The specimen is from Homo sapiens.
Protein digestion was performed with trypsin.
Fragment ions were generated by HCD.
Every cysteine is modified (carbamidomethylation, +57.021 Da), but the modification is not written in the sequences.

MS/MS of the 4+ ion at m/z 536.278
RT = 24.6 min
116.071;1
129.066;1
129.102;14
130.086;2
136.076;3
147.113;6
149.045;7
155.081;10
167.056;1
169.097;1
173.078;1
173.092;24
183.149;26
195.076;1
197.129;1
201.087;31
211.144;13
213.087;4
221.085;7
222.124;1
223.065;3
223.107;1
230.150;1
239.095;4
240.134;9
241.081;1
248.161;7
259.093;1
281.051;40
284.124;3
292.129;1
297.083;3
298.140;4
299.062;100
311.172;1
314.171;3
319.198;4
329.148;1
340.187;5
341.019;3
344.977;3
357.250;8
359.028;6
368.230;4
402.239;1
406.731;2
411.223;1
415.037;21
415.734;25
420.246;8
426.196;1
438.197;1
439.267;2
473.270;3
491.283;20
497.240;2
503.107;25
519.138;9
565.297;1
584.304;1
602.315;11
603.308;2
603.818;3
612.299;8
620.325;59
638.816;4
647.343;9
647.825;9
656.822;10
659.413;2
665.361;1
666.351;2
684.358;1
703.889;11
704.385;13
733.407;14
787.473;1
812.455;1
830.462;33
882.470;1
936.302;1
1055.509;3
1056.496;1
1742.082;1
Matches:
* EKKPAEQAEETAPIEATATK: 99%
PTMs: none
Elemental formula: C91H152N24O35
Monoisotopic mass: 2141.0852 Da
Cleavages seen: 9 of 19
Protein: Mitochondrial intermembrane space import and assembly protein 40 (CHCHD4, Q8N4Q1)
Residues: 117-136
Species: Homo sapiens
Neutral mass: 2141.083 Da
Ions assigned: 620.325 (y6); 830.462 (y8); 415.734 (y8^2+); 491.283 (y5); 129.102 (y1-H2O); 733.407 (y7); 602.315 (y6-H2O); 656.822 (b12^2+); 240.134 (b2-H2O); 612.299 (b11-H2O^2+); 420.246 (y4); 248.161 (y2); 147.113 (y1); 340.187 (int(PIE)); 319.198 (y3); 368.230 (b3-H2O); 298.140 (int(PAE)); 314.171 (int(IEA)); 473.270 (y5-H2O); 406.731 (y8-H2O^2+); 130.086 (y1-NH3); 426.196 (int(PAEQ)); 116.071 (y2-NH3^2+); 812.455 (y8-H2O); 329.148 (int(AEQ)); 882.470 (b8); 411.223 (int(APIE)); 230.150 (a2); 665.361 (b6-H2O); 402.239 (y4-H2O)